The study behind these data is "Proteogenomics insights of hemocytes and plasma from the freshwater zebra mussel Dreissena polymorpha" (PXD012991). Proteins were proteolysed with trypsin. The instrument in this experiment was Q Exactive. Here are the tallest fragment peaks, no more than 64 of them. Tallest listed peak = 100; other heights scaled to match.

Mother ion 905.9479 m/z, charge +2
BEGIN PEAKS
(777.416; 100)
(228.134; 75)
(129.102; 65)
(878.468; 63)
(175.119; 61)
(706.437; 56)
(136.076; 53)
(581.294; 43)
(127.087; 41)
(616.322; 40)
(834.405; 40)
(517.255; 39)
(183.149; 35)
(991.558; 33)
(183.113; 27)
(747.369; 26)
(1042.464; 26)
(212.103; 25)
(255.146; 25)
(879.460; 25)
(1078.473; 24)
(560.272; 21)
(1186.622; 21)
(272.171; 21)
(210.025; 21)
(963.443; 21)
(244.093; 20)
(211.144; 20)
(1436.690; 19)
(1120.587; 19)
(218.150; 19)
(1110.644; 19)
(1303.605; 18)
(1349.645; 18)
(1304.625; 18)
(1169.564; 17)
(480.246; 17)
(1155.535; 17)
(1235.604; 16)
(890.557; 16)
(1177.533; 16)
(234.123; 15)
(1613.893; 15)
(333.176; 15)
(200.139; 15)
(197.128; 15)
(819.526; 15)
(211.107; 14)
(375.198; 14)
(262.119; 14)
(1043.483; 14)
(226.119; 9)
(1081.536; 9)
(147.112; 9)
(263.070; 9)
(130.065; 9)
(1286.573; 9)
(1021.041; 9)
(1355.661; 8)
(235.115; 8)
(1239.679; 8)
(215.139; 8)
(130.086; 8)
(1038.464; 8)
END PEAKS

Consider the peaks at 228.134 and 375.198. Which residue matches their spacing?
The gap comes to 147.064. The residue that fits is phenylalanine (F), residue mass 147.068.

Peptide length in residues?
Residue count: 16.

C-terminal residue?
K, that is, lysine.

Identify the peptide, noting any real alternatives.
LNFSNDEITPVTFDAK
Est. probability: 99%
Lower-ranked matches: none close

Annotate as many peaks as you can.
- y1-H2O, 129.102
- y1-NH3, 130.086
- y1, 147.112
- a2, 200.139
- b2-NH3, 211.107
- y2, 218.150
- b2, 228.134
- y3, 333.176
- b3, 375.198
- y4, 480.246
- int. PVTFD, 560.272
- y5, 581.294
- y7, 777.416
- y8, 878.468
- y9, 991.558
- y10, 1120.587
- y11, 1235.604
- y12, 1349.645
- y13, 1436.690

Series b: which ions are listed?
b2 and b3.

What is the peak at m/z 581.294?
The identity of the m/z 581.294 peak is y5: the last 5 residues (TFDAK), charge 1+.